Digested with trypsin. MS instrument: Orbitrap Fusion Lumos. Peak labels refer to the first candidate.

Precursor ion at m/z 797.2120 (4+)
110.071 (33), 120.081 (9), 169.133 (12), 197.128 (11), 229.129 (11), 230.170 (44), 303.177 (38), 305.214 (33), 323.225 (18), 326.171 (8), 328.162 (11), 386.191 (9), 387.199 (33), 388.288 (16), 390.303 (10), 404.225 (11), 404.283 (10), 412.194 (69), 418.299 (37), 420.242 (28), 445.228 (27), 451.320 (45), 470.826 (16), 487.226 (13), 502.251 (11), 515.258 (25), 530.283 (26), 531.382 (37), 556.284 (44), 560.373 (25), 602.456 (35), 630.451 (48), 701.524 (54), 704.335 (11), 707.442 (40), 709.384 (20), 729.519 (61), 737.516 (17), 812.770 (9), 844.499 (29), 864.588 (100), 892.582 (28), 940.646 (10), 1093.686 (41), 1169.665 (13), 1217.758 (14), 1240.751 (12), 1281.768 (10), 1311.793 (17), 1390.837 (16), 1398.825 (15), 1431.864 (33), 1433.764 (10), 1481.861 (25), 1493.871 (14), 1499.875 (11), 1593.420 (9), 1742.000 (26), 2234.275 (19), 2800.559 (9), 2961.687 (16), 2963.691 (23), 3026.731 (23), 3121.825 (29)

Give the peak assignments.
120.081 = imm F; 305.214 = intact tag; 451.320 = y1; 470.826 = y3++; 737.516 = b1; 940.646 = y3; 1093.686 = b4; 1240.751 = b5; 1281.768 = y6-CH4SO; 1311.793 = b6; 1398.825 = b7; 1481.861 = b8-H2O; 1499.875 = b8; 1593.420 = precursor++; 1742.000 = b10

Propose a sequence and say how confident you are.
{"(+304.21)-K(+304.21)LQDFASTIEVM(+15.99)EEGK(+304.21)K(+304.21)": 0.99}